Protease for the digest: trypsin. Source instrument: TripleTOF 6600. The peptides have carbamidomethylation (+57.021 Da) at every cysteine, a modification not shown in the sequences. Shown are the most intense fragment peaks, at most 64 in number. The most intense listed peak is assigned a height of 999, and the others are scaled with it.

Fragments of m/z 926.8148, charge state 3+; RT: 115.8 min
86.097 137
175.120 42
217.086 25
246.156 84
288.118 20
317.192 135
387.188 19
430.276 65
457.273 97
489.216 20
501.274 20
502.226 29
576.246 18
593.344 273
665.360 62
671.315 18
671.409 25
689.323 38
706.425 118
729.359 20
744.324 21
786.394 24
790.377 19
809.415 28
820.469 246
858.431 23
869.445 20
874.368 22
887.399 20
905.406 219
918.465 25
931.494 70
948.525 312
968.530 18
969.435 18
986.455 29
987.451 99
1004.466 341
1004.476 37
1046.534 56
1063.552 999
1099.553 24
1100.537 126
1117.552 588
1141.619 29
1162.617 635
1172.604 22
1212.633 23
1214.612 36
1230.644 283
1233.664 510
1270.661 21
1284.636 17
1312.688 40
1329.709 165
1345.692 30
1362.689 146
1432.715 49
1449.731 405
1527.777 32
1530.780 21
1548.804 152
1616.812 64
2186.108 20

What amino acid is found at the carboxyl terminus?
Arginine, written R.

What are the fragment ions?
ion	m/z
y1	175.120
y2	246.156
y3	317.192
y4	430.276
y5	593.344
y6	706.425
y7	820.469
y8	948.525
y9	1063.552
y10	1162.617
y11	1233.664
y12	1362.689
y13	1449.731
y14	1548.804
b4	489.216
b5	576.246
b6	689.323
b7	790.377
b8	905.406
b9	1004.476
b10	1117.552
b11	1230.644
b12	1329.709
b15	1616.812
b20	2186.108
y8-NH3	931.494
y9-NH3	1046.534
y12-NH3	1345.692
y13-NH3	1432.715
y14-H2O	1530.780
b6-H2O	671.315
b8-H2O	887.399
b9-H2O	986.455
b9-NH3	987.451
b10-H2O	1099.553
b10-NH3	1100.537
b11-H2O	1212.633
b12-NH3	1312.688
b14-H2O	1527.777
internal SEA	288.118
internal VSEA	387.188
Imm-L/I	86.097

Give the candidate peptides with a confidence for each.
LNNM[Oxidation]SLTDVLIVSEAVDQNLYLAAR, secure

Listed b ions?
b4, b5, b6, b7, b8, b9, b10, b11, b12, b15 and b20.